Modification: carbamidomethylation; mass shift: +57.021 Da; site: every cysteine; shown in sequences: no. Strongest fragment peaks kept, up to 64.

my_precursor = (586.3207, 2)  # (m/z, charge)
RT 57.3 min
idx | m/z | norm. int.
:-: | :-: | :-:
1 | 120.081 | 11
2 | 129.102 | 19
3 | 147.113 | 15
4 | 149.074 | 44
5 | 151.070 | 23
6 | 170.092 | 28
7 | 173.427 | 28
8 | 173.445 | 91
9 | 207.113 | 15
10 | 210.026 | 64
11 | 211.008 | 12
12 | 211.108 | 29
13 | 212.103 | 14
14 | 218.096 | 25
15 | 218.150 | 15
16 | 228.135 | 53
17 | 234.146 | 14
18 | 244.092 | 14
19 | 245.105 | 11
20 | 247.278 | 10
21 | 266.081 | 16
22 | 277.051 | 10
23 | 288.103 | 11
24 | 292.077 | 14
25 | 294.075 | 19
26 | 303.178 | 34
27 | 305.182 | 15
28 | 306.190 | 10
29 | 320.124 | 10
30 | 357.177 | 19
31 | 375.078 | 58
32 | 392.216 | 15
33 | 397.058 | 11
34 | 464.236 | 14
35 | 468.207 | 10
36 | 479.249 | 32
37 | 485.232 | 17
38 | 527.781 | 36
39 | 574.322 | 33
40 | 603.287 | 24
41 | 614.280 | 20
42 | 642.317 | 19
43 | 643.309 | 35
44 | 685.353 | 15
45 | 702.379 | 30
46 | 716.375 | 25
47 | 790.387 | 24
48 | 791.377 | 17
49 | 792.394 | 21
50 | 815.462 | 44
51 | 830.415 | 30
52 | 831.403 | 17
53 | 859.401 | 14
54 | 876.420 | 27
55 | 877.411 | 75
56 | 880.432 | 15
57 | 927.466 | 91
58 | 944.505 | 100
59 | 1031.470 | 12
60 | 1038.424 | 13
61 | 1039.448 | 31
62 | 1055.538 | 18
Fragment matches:
m/z 147.113: y1
m/z 218.150: y2
m/z 574.322: y5
m/z 702.379: y6
m/z 815.462: y7
m/z 944.505: y8
m/z 228.135: b2
m/z 357.177: b3
m/z 129.102: y1-H2O
m/z 685.353: y6-NH3
m/z 1055.538: y9-NH3
m/z 527.781: y9-H2O^2
m/z 211.108: b2-NH3
m/z 485.232: internal-ELQN
Proposed sequence: VQELQNEIAK
How sure: 99%
Other candidates: none
Mods: none
Calculated monoisotopic mass: 1170.6245 Da
Mass error: +2.0 ppm
Matched intensity: 27%
Cleavages seen: 6 of 9
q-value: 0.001
Source protein: Coiled-coil domain-containing protein 39 (Ccdc39, Q9D5Y1)
Taxon: Mus musculus
Order not fixed by the main ion series: V1-Q2, N6-I8

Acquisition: Sample species: Mus musculus. Conditions of this sample: material: testis lysate; treatment: SLX/SLXL1 antibody immunoprecipitation. Protein cleavage by trypsin. The data were collected using HCD fragmentation.